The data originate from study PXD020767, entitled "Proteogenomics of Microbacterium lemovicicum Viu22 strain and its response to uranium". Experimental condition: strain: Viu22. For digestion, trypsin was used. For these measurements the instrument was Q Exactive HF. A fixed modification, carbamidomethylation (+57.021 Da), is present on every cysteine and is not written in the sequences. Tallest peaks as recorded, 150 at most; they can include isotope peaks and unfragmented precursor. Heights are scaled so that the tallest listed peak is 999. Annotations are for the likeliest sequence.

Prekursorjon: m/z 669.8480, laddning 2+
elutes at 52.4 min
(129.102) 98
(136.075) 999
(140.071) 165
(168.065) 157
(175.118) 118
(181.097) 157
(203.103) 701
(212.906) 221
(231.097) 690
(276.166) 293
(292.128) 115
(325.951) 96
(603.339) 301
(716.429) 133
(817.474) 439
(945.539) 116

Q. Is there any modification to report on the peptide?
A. Nope.

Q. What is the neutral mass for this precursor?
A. Neutral mass: 1337.681 Da; formula: (m/z − 1.00728) × 2.

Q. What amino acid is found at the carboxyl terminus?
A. R (arginine).

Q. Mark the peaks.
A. imm Y = 136.075; y1 = 175.118; a2 = 203.103; b2 = 231.097; y2 = 276.166; int(YQ) = 292.128; y5 = 603.339; y6 = 716.429; y7 = 817.474; y8 = 945.539

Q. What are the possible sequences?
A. TEYQTIVVETR
Match confidence: 0.99

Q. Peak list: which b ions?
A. b2.

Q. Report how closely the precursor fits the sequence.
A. Using the theoretical m/z of 669.8486, one obtains an error of -0.9 ppm.